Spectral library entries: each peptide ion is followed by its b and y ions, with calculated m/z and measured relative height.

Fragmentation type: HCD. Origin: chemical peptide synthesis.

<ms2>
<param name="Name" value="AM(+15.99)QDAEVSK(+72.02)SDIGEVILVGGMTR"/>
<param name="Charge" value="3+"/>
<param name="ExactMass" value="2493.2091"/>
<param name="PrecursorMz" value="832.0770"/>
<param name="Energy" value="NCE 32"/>
<mz>175.119 219.080 276.167 347.138 407.207 462.165 464.229 473.281 521.250 533.202 566.313 568.250 620.318 625.764 662.245 682.306 723.885 733.403 761.313 775.338 846.487 848.345 945.555 1048.462 1074.546 1074.598 1131.619 1138.576 1244.703 1250.521 1359.730 1420.626 1549.669 1646.878 1733.910</mz>
<ab>21 11 16 11 3 5 20 11 100 8 2 1 57 2 22 6 2 59 49 15 56 16 28 10 1 10 31 3 2 19 4 4 1 1 3</ab>
<label>"y1" "b2" "y2" "b3" "y3" "b4" "y4" "y9++" "y5" "b5" "y11++" "b10++" "y6" "b11++" "b6" "b12++" "y14++" "y7" "b7" "b14++" "y8" "b8" "y9" "b9" "y20++" "y10" "y11" "y21++" "y12" "b11" "y13" "b13" "b14" "y15" "y16"</label>
</ms2>

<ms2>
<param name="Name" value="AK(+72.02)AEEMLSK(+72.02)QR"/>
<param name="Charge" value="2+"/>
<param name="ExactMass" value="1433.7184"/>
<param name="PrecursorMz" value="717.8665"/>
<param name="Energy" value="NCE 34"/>
<mz>175.119 272.160 303.178 343.198 472.240 503.294 590.326 601.283 703.410 732.323 834.450 845.407 963.493 1092.535 1163.573</mz>
<ab>16 41 6 19 3 7 26 1 22 1 27 1 31 40 100</ab>
<label>"y1" "b2" "y2" "b3" "b4" "y3" "y4" "b5" "y5" "b6" "y6" "b7" "y7" "y8" "y9"</label>
</ms2>

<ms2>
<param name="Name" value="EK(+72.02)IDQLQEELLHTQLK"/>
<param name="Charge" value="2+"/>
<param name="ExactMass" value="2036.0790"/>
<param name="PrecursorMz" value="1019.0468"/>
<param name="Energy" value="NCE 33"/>
<mz>147.113 260.197 330.166 388.255 443.250 489.303 626.362 686.336 739.446 799.420 852.530 981.573 1110.615 1238.674 1351.758 1594.844 1707.928</mz>
<ab>26 16 100 8 29 43 57 13 33 11 17 18 38 41 39 33 17</ab>
<label>"y1" "y2" "b2" "y3" "b3" "y4" "y5" "b5" "y6" "b6" "y7" "y8" "y9" "y10" "y11" "y13" "y14"</label>
</ms2>

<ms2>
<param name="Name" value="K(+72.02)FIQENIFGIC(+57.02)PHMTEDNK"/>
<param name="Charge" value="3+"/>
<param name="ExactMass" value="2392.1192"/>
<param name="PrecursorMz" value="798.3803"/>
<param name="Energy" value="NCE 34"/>
<mz>147.113 261.156 348.192 376.183 437.690 461.276 486.216 505.225 589.334 606.273 651.284 718.377 724.818 737.313 832.420 874.372 945.504 966.933 971.425 1149.594 1301.561</mz>
<ab>19 49 100 11 10 55 6 7 7 25 2 9 6 27 16 30 11 2 95 5 10</ab>
<label>"y1" "y2" "b2" "y3" "y7++" "b3" "y8++" "y4" "b4" "y5" "y11++" "b5" "y12++" "y6" "b6" "y7" "b7" "y16++" "y8" "b9" "y11"</label>
</ms2>

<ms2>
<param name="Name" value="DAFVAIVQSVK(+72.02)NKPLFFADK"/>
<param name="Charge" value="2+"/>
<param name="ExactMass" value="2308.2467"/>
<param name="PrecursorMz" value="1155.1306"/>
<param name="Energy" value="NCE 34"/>
<mz>147.113 187.071 262.140 333.177 334.140 433.208 480.245 504.245 617.329 627.314 716.398 740.398 837.451 844.456 846.970 965.545 989.046 1024.564 1079.588 1279.704 1378.773 1465.805 1593.864 1692.932</mz>
<ab>10 14 14 17 100 68 24 100 33 15 12 5 58 2 2 14 2 3 15 18 6 15 9 8</ab>
<label>"y1" "b2" "y2" "y3" "b3" "b4" "y4" "b5" "b6" "y5" "b7" "y6" "y7" "b8" "y14++" "y8" "b17++" "b18++" "y9" "y10" "y11" "y12" "y13" "y14"</label>
</ms2>

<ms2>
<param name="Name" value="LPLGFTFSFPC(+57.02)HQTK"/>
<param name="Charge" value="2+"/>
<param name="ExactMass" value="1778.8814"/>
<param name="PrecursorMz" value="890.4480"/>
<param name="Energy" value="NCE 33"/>
<mz>147.113 211.144 381.250 513.278 770.361 917.430 1004.462 1151.530 1252.578 1456.668 1569.752</mz>
<ab>46 67 29 29 100 27 25 37 36 23 18</ab>
<label>"y1" "b2" "b4" "y4" "y6" "y7" "y8" "y9" "y10" "y12" "y13"</label>
</ms2>

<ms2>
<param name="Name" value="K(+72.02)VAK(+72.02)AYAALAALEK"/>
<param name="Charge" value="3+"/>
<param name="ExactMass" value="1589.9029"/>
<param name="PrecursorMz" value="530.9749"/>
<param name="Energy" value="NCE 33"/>
<mz>147.113 276.155 286.176 300.192 321.695 322.703 371.229 389.239 403.226 438.745 460.277 475.271 571.345 642.382 644.398 715.435 786.472 805.445 876.483 947.520 949.535</mz>
<ab>31 33 21 26 19 5 48 30 15 14 47 32 47 99 69 100 57 30 12 13 23</ab>
<label>"y1" "y2" "b4++" "b2" "b5++" "y6++" "b3" "y3" "b6++" "b7++" "y4" "y9++" "b4" "b5" "y6" "y7" "y8" "b6" "b7" "b8" "y9"</label>
</ms2>

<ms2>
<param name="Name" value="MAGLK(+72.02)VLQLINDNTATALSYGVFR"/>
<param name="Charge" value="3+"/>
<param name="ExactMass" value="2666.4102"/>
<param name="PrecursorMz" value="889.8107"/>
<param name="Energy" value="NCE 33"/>
<mz>175.119 203.085 260.106 478.277 573.307 641.341 672.375 728.373 785.459 841.457 912.494 913.518 970.530 1013.541 1026.602 1084.579 1185.626 1299.669 1528.739</mz>
<ab>100 7 20 16 19 20 10 64 10 59 26 20 8 53 14 23 12 12 9</ab>
<label>"y1" "b2" "b3" "y4" "b5" "y5" "b6" "y6" "b7" "y7" "y8" "b8" "b18++" "y9" "b9" "y10" "y11" "y12" "y14"</label>
</ms2>